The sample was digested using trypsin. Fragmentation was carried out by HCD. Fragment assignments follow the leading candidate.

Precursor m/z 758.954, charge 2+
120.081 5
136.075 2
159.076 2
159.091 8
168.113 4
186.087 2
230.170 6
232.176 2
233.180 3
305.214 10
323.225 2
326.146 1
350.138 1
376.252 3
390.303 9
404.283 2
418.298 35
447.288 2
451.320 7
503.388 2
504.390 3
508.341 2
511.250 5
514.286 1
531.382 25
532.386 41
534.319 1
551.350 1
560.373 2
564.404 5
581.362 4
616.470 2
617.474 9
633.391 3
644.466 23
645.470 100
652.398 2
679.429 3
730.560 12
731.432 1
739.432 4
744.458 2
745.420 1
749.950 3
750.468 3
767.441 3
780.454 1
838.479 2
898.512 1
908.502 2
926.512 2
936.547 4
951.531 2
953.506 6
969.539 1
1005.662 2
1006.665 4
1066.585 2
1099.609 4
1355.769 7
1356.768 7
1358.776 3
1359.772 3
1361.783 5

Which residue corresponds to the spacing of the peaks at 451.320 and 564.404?
The gap equals 113.084 and corresponds to leucine or isoleucine (L/I), which has a residue mass of 113.084.

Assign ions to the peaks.
b(1) 418.298; cleaved tag 305.214; a(1) 390.303; imm W 159.091; y(1) 451.320; b(5) 953.506; y(2) 564.404; y(6) 1099.609; b(2) 581.362; y(5) 936.547; y(3) 679.429; y(4) 750.468; b(3) 767.441; precursor-H2O^2 749.950; b(4) 838.479; b(6) 1066.585; imm Y 136.075

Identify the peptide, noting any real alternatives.
(tmtpro)-LYWADLK(tmtpro), 0.99

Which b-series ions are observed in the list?
b1, b2, b3, b4, b5 and b6.

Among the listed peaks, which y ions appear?
y1, y2, y3, y4, y5 and y6.

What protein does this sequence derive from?
Transferrin receptor protein 1 (Tfrc, Q62351), residues 124 to 130.

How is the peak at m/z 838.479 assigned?
Ion b(4) is the peak at m/z 838.479: the first 4 residues (LYWA), charge 1+.